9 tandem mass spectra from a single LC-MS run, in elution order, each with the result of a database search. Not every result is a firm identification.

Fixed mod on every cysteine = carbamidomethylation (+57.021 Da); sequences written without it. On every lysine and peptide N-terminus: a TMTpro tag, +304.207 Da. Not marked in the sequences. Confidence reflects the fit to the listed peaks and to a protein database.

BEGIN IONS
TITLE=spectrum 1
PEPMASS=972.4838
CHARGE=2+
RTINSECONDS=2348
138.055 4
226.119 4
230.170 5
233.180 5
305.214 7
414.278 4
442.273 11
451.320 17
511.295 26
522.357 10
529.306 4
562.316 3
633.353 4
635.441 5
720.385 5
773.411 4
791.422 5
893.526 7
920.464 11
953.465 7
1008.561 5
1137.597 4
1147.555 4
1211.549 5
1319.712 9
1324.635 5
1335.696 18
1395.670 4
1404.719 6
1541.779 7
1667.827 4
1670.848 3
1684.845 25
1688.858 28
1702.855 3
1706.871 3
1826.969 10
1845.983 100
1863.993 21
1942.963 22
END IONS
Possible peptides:
- HS(ph)PTEDEEIAK 0.95
Elemental formula: C68[13C]14H133N16[15N]4O31P
Precursor neutral mass: 1942.953 Da
Annotation: tag ion = 305.214; a1 = 414.278; b1 = 442.273; y1 = 451.320; b2-H3PO4 = 511.295; y2 = 522.357; y3 = 635.441; y5 = 893.526; b6-H3PO4 = 953.465; y6 = 1008.561; y7 = 1137.597; b8-H3PO4 = 1211.549; b9-H3PO4 = 1324.635; y9 = 1335.696; b10-H3PO4 = 1395.670; y10-H3PO4 = 1404.719

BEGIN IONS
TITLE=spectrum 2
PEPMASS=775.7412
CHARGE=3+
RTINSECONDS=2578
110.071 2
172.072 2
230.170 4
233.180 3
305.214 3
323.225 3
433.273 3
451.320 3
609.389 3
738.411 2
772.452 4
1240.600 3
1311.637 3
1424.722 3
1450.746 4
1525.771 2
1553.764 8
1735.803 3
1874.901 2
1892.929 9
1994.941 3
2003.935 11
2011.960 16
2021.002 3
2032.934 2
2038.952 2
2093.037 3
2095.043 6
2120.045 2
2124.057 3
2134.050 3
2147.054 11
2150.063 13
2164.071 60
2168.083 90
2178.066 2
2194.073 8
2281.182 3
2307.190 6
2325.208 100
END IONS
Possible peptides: no reliable match
Precursor neutral mass: 2324.202 Da

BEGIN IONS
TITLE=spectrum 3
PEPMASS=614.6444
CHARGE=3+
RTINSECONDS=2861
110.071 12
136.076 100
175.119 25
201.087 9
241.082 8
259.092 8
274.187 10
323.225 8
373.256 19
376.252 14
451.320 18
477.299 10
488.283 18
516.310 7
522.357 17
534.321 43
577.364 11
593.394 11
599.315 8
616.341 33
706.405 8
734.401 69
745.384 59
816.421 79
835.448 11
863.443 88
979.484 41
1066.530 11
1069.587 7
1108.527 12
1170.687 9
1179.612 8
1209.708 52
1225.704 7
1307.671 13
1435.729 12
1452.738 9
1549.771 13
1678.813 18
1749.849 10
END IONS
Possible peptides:
- ATGAEEYAQ(deam)QDVVR 0.98
Elemental formula: C72[13C]7H125N19[15N]2O29
Precursor neutral mass: 1840.911 Da
Annotation: immonium Y = 136.076; y1 = 175.119; int. AE = 201.087; int. EE-H2O = 241.082; int. EE = 259.092; y2 = 274.187; y3 = 373.256; b1 = 376.252; b2 = 477.299; y4 = 488.283; b3-H2O = 516.310; b3 = 534.321; y5-NH3 = 599.315; y5 = 616.341; a5 = 706.405; b5 = 734.401; y6 = 745.384; y7 = 816.421; a6 = 835.448; b6 = 863.443; y8 = 979.484; y9 = 1108.527

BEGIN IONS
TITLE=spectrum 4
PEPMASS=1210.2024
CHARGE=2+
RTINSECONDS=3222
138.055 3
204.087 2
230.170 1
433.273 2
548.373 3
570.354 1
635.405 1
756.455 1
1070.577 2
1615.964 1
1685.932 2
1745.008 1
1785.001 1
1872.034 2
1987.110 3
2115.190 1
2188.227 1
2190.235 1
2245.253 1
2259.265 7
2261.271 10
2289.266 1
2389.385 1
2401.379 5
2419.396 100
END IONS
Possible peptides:
- QIEELKGQEVSPK, carrying a sodium ion in place of a proton (+21.982 Da) at an undetermined site 0.40
- something unlisted 0.60
Precursor neutral mass: 2418.390 Da
Annotation: b1 = 433.273; y2 = 548.373; y3 = 635.405; y7 = 1070.577; y9 = 1615.964; b9 = 1685.932; y10 = 1745.008; b10 = 1785.001; b11 = 1872.034; prec = 2419.396

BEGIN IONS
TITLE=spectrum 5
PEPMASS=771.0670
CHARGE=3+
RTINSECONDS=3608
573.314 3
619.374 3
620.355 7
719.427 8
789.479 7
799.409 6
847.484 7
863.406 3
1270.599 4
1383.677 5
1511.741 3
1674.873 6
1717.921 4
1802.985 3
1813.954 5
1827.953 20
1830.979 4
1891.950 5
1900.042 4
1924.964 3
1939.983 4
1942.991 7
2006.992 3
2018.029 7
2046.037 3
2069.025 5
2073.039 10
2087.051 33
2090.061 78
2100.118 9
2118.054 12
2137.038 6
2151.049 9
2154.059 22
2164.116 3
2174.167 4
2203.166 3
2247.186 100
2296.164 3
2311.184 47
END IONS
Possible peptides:
- DSIVQLCTARPERPM(ox)AF 0.85
- DSIVQLCTARPERP(ox)MAF 0.05
Elemental formula: C93[13C]7H164N26[15N]2O30S2
Precursor neutral mass: 2310.179 Da
Annotation for the leading candidate: y5-CH4SO = 573.314; b3 = 620.355; b4 = 719.427; y7-CH4SO = 799.409; b5 = 847.484; y7 = 863.406; b12 = 1674.873; a13 = 1802.985; b13-NH3 = 1813.954; y16-CH4SO = 1827.953; b13 = 1830.979; y16 = 1891.950; prec = 2311.184

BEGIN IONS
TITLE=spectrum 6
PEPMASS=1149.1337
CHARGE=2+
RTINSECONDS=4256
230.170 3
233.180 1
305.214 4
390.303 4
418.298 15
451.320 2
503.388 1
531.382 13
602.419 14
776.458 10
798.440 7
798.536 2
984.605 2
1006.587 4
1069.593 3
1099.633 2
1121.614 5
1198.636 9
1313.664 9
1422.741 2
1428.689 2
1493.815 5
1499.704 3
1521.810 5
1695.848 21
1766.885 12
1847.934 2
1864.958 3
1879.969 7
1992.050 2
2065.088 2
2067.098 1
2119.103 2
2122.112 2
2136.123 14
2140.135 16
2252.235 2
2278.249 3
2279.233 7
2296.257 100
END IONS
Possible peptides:
- LIAPVADDETAVPNNK plus a sodium ion in place of a proton (+21.982 Da), site not determined 0.90
Precursor neutral mass: 2296.253 Da
Annotation: tag ion = 305.214; a1 = 390.303; b1 = 418.298; y1 = 451.320; a2 = 503.388; b2 = 531.382; b3 = 602.419; y4 = 776.458; b5 = 798.536; b7 = 984.605; b8 = 1099.633; y8 = 1198.636; y9 = 1313.664; b11 = 1422.741; y10 = 1428.689; a12 = 1493.815; b12 = 1521.810; y13 = 1695.848; y14 = 1766.885; y15 = 1879.969

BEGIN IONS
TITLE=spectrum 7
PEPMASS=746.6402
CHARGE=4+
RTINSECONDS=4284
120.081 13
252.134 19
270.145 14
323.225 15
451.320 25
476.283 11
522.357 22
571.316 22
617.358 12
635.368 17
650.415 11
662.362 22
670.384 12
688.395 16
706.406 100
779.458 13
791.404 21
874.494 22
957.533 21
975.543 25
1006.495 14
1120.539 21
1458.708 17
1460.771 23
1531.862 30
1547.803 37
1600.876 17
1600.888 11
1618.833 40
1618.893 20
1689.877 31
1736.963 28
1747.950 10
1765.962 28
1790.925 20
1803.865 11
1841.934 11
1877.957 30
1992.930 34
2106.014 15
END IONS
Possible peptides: none found
Precursor neutral mass: 2982.532 Da

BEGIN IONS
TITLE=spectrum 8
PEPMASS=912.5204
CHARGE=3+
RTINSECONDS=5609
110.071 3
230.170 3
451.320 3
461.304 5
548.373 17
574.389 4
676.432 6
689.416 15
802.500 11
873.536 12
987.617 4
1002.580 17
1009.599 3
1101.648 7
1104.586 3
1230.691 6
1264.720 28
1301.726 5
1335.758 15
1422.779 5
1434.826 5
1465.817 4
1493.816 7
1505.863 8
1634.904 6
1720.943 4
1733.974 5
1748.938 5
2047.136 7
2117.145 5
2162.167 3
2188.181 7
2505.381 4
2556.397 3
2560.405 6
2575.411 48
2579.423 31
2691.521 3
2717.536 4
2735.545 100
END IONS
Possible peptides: none found
Precursor neutral mass: 2734.539 Da

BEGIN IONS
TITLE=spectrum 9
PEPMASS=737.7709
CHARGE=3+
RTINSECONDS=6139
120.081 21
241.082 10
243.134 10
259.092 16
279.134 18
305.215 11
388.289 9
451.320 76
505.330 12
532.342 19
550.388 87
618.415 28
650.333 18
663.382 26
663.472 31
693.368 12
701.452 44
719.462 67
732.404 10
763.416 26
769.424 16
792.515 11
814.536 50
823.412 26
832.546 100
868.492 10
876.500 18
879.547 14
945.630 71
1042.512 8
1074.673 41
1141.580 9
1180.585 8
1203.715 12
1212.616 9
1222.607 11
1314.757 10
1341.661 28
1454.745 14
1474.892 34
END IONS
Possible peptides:
- SLITLLEEESEIVK 0.99
Elemental formula: C87[13C]14H173N17[15N]4O32
Precursor neutral mass: 2210.291 Da
Annotation: int. EE-H2O = 241.082; int. LE = 243.134; int. EE = 259.092; tag ion = 305.215; y1 = 451.320; b2 = 505.330; y2 = 550.388; b3 = 618.415; y3 = 663.472; b4-H2O = 701.452; b4 = 719.462; y4 = 792.515; b5-H2O = 814.536; b5 = 832.546; y5 = 879.547; b6 = 945.630; b7 = 1074.673; b8 = 1203.715; b9-H2O = 1314.757

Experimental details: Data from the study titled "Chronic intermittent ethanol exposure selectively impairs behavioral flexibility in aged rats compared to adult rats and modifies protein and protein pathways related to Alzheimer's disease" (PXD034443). The sample was sourced from Rattus norvegicus. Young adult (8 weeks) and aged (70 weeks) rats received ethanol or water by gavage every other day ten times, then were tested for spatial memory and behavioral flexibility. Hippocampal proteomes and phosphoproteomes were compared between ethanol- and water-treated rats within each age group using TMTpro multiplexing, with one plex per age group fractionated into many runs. The sample: material: hippocampus; time: aged (70 weeks old at start); tmt mix: ethanol gavage and water gavage rats; fraction: 2. Digestion of the proteins employed trypsin. These spectra were measured on Q Exactive HF.